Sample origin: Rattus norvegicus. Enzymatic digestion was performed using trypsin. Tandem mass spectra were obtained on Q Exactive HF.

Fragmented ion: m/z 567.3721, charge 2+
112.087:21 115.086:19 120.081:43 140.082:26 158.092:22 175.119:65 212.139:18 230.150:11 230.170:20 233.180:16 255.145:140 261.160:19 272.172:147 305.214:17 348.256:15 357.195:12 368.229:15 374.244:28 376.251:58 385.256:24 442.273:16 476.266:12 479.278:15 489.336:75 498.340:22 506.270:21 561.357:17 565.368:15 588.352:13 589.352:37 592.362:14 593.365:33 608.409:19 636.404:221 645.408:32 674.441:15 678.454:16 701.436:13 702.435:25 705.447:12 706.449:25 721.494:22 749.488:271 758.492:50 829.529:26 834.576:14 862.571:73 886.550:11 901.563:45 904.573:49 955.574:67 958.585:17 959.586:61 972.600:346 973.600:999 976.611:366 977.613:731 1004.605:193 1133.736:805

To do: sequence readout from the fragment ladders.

A neutral mass of 1132.730 Da follows from the precursor at m/z 567.3721 with charge 2+.

y ladder (C-terminus first), start = water + proton (19.018):
y1 175.119: +156.101 = R
y2 272.172: +97.053 = P
y3 385.256: +113.084 = L/I
y4 498.340: +113.084 = L/I
y5 645.408: +147.068 = F
y6 758.492: +113.084 = L/I
Difference between MH+ and the last y ion: 375.24 = A with the terminal +304.21

b series, read from the N-terminus, beginning at a proton (1.007):
b1 376.251: +375.244 = A with the terminal +304.21
b2 489.336: +113.085 = L/I
b3 636.404: +147.068 = F
b4 749.488: +113.084 = L/I
b5 862.571: +113.083 = L/I
Remainder from the last b ion to MH+ minus water: 253.16 = a gap, perhaps P + R

Assigned peptide (tmtpro)-ALFLIPR, theoretical mass 1132.729 Da. Caveat: nothing in these steps tells L from I.

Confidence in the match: almost certain, 99%
Fragment annotation: y1 = 175.12, y2 = 272.17, y3 = 385.26, y4 = 498.34, y5 = 645.41, y6 = 758.49, b1 = 376.25, b2 = 489.34, b3 = 636.40, b4 = 749.49, b5 = 862.57, y1-17 = 158.09, y2-17 = 255.15, y3-17 = 368.23, a1 = 348.26, a3 = 608.41, a4 = 721.49, a5 = 834.58, p = 1133.74, LFL internal = 374.24, R-17 immonium = 112.09, F immonium = 120.08, cleaved tag = 305.21